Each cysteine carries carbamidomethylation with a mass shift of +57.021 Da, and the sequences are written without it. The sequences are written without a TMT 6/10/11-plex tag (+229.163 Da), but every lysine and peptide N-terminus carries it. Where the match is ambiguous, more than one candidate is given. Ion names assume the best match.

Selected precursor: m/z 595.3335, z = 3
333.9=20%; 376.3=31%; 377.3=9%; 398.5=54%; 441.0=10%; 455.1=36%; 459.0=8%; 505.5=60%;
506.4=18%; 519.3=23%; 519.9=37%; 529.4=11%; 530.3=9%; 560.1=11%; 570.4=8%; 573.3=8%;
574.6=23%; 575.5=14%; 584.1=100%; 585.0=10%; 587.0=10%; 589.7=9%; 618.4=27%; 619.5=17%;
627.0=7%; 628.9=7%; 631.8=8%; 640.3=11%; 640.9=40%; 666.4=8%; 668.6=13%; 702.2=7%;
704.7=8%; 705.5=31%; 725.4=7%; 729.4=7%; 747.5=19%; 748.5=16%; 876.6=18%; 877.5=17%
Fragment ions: y1+ at 376.3; y2+ at 505.5; y3+ at 618.4; y4+ at 747.5; y5+ at 876.6; y7++ at 560.1; b3+ at 529.4; b4+ at 666.4; b4++ at 333.9; b5++ at 398.5; b6++ at 455.1; b7++ at 519.3; b8++ at 584.1; b9++ at 640.3; p-H2O+++ at 589.7; y1+ M+1 at 377.3; y2+ M+1 at 506.4
Top hit: ALN(+0.98)HEIEELEK
Probability: 95%
Formula: C73[13C]8H132N16[15N]2O26 | Calculated monoisotopic mass: 1782.9769 Da | Intensity explained: 59% | Backbone bonds with an ion: 8 of 10 | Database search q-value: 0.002 | Protein match: Structural maintenance of chromosomes protein 2 (SMC2, O95347) | Position in protein: 276-286 | Precursor neutral mass: 1782.979 Da

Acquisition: Sample from Homo sapiens. Conditions of this sample: run type: fraction series; strain: Jurkat; material: cells; health: T-cell acute lymphoblastic leukemia cell line; time: 4 hours; tmt channels: vehicle (DMSO) x3, ALV1 1 µM, ALV2 1 µM; fraction: 24. Digestion was done with trypsin. Mass spectrometer: Orbitrap Fusion Lumos. Fragmentation method: CID. MS2 resolution: low (0.5 m/z tolerance).